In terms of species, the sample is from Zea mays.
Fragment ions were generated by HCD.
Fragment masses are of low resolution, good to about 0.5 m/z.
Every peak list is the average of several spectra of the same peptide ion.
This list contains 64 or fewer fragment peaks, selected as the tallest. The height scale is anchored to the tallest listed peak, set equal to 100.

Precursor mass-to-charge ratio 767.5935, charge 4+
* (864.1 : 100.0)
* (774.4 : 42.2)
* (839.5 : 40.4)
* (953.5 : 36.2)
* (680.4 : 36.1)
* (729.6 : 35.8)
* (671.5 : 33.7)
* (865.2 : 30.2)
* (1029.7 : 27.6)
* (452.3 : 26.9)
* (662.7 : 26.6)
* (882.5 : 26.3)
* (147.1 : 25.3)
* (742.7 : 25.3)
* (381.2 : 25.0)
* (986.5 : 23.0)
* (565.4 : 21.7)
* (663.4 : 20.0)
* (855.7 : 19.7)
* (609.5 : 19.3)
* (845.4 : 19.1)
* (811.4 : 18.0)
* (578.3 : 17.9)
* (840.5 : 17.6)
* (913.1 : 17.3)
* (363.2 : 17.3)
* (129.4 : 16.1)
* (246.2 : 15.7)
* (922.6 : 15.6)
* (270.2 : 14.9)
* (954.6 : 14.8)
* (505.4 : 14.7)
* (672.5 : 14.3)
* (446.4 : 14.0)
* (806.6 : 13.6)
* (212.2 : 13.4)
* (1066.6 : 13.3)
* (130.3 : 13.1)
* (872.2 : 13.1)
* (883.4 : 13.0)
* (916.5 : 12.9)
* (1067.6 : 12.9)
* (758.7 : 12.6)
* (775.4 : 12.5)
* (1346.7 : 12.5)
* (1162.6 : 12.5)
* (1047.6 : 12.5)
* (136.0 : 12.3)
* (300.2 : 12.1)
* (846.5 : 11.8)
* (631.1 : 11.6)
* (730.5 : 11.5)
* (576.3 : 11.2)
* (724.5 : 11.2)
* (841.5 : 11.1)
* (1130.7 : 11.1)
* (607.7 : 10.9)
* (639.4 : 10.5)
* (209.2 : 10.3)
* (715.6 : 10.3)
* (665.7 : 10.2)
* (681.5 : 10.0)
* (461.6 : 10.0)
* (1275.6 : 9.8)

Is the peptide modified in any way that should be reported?
Yes, record oxidation on M22.

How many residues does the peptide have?
29 residues in total.

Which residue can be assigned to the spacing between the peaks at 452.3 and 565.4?
That is a gap of 113.1, so it matches leucine or isoleucine (L/I) (residue mass 113.1).

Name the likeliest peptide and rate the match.
- NEHALDMAAPVHGNPGDPNGSM(+15.99)DDYSLVK [99%]

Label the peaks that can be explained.
imm(Y) 136.0
y1+ 147.1
y2+ 246.2
b3-H2O+ 363.2
b3+ 381.2
y4+ 446.4
b4+ 452.3
b5+ 565.4
y5+ 609.5
b6-NH3+ 663.4
y12++ 671.5
b6+ 680.4
b6+ iso1 681.5
y6+ 724.5
b14++ 729.6
b16++ 806.6
b7+ 811.4
y7+ 839.5
y7+ iso1 840.5
b17++ 864.1
b8+ or y17-H2O++ 882.5
b9+ 953.5
b9+ iso1 954.6
y8+ 986.5
y10+ 1130.7

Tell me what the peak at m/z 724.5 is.
m/z 724.5 is assigned as y6+, that is, the last 6 residues (DYSLVK), charge 1+.